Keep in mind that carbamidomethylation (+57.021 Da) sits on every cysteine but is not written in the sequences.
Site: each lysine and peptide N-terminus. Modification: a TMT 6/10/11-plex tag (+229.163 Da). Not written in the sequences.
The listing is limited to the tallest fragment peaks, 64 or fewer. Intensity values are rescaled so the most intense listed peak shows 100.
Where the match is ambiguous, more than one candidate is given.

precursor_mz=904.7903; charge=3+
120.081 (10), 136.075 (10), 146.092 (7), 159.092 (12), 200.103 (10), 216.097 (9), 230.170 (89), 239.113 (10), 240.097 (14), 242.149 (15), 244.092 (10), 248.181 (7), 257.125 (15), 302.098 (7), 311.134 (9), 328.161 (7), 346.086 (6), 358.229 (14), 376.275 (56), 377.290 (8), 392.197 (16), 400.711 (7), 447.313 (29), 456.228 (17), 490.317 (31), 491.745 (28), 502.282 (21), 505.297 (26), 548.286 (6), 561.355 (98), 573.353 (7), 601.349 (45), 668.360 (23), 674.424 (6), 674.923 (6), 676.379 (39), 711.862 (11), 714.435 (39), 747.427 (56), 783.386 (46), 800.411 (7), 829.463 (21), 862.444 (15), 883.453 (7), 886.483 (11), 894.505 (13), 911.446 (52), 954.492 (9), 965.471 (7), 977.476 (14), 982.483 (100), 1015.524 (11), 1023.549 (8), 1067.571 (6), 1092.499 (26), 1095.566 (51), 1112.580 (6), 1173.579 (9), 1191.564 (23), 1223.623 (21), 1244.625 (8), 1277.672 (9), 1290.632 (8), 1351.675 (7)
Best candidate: QFYDQALQQAVVDDDAN[Deamidated]NAK (near certain)
Formula: C112[13C]8H184N28[15N]2O41
Error: +1.7 ppm
Share of listed intensity explained: 65%
Bonds covered: 18 of 19
Order not shown by the fragments: D15-A16
Ion assignments: {"982.483": "b6", "561.355": "y3", "230.170": "tag ion", "376.275": "y1", "911.446": "b5", "1095.566": "b7", "783.386": "b4", "676.379": "y4", "447.313": "y2", "505.297": "b2", "1092.499": "y8", "1191.564": "y9", "668.360": "b3", "1223.623": "b8", "257.125": "int(QQ)", "242.149": "int(LQ)", "862.444": "y6", "977.476": "y7", "358.229": "b1", "120.081": "immonium F", "244.092": "int(DQ)", "200.103": "int(QA)", "136.075": "immonium Y", "216.097": "int(DQ-CO)", "954.492": "a6", "1290.632": "y10", "883.453": "a5", "328.161": "int(QQA)", "1351.675": "b9", "302.098": "int(DDA)", "346.086": "int(DDD)", "1067.571": "a7"}

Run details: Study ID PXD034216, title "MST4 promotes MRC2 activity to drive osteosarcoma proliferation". Source organism: Homo sapiens. Experimental condition: strain: SaOS-2; material: osteosarcoma cells; tmt mix: MST4 overexpression and empty vector control, three replicates each. The digesting enzyme was trypsin. Acquisition details: instrument Orbitrap Fusion, fragmentation HCD.